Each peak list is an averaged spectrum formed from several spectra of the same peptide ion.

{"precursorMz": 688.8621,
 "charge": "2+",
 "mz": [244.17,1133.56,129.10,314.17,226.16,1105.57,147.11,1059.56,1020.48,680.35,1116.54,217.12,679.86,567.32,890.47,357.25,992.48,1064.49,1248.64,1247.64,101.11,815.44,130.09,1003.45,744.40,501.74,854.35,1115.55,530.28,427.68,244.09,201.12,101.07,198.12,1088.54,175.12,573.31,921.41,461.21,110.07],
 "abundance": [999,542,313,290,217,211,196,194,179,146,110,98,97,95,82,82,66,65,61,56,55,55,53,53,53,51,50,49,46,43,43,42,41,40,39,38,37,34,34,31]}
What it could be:
1. QDAAYRESVLPK - 99%
Chemical formula: C60H97N17O20
Matched intensity: 74%
Backbone bonds with an ion: 5 of 11
From protein: Transketolase 1 (tktA, P27302)
Protein's organism: Escherichia coli
Stretches of unproven order: Q1-D2, A3-S8
Annotation: {"a1": 101.07, "immonium K": 101.11, "y1-H2O": 129.10, "y1-NH3": 130.09, "y1": 147.11, "y2-H2O": 226.16, "b2": 244.09, "y2": 244.17, "y3": 357.25, "b8++": 461.21, "b9-H2O++": 501.74, "y10++": 567.32, "precursor-H2O++": 679.86, "precursor-NH3++": 680.35, "b8": 921.41, "a9": 992.48, "b9-NH3": 1003.45, "b9": 1020.48, "a10": 1105.57, "b10-H2O": 1115.55, "b10-NH3": 1116.54, "b10": 1133.56}

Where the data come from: Organism(s): Escherichia coli. Fragmentation used: HCD.